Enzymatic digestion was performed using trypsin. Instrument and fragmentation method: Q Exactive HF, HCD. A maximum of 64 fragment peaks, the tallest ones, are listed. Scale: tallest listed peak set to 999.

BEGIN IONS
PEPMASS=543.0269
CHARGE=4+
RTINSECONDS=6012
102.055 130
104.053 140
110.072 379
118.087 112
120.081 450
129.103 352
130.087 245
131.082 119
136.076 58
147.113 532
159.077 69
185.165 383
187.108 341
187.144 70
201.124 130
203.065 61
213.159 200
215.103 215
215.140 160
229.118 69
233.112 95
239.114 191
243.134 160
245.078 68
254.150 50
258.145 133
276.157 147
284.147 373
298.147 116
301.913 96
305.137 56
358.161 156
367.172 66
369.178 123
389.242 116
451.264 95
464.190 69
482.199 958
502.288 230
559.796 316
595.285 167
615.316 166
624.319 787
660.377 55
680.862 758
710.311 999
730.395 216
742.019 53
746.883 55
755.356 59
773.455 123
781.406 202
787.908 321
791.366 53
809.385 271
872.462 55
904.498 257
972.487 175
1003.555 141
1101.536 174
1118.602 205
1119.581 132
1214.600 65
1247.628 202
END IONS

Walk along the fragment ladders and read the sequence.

The precursor ion at m/z 543.0269 carries charge 4+, so its neutral mass is 2168.078 Da.

y series, read from the C-terminus, beginning at water plus a proton (19.018):
y1 147.113: +128.095 = K
y2 276.157: +129.044 = E
y3 389.242: +113.085 = L/I
y5 660.377: +271.135 = a mass that would fit D + R
y6 773.455: +113.078 = L/I
y7 904.498: +131.043 = M
y8 1003.555: +99.057 = V
y9 1118.602: +115.047 = D
y10 1247.628: +129.026 = E
Delta mass, final y ion to intact peptide (MH+): 921.46 = a gap of unknown composition

The b ions, taken from the N-terminus, build up from a proton (1.007):
b2 239.114: +238.107 = a mass that would fit H + T
b3 367.172: +128.058 = Q
b4 482.199: +115.027 = D
b5 595.285: +113.086 = L/I
b6 710.311: +115.026 = D
b7 809.385: +99.074 = V

Given the precursor mass, the b ion at 809.385 and the y ion at 1247.628 break bonds that are 113.08 apart: L/I

The steps fix [238.107]QDLDVLEDVML[271.135]LEK, where a mass stands for residues that they leave open. L stands for leucine or isoleucine, which have the same mass.

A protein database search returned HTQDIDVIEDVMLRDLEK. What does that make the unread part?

238.107 Da is HT, whose residues add up to 238.107.
271.135 Da is RD, whose residues add up to 271.128.
Total: 2168.078 Da calculated, 2168.078 Da from the precursor.

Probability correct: 0.99
Peak labels: y1 at 147.113; y2 at 276.157; y3 at 389.242; y5 at 660.377; y6 at 773.455; y7 at 904.498; y8 at 1003.555; y8++ at 502.288; y9 at 1118.602; y9++ at 559.796; y10 at 1247.628; y10++ at 624.319; y11++ at 680.862; y12++ at 730.395; y13++ at 787.908; b2 at 239.114; b3 at 367.172; b4 at 482.199; b5 at 595.285; b5++ at 298.147; b6 at 710.311; b7 at 809.385; b13++ at 755.356; y1-H2O at 129.103; y1-NH3 at 130.087; y2-H2O at 258.145; y10-H2O++ at 615.316; b4-H2O at 464.190; b7-H2O at 791.366; internal VI-CO at 185.165; internal DV-CO at 187.108; internal DI-CO at 201.124; internal VI at 213.159; internal DV at 215.103; internal IE-CO at 215.140; internal DI at 229.118; internal IE at 243.134; internal ED at 245.078; internal IED at 358.161; imm. E at 102.055; imm. M at 104.053; imm. H at 110.072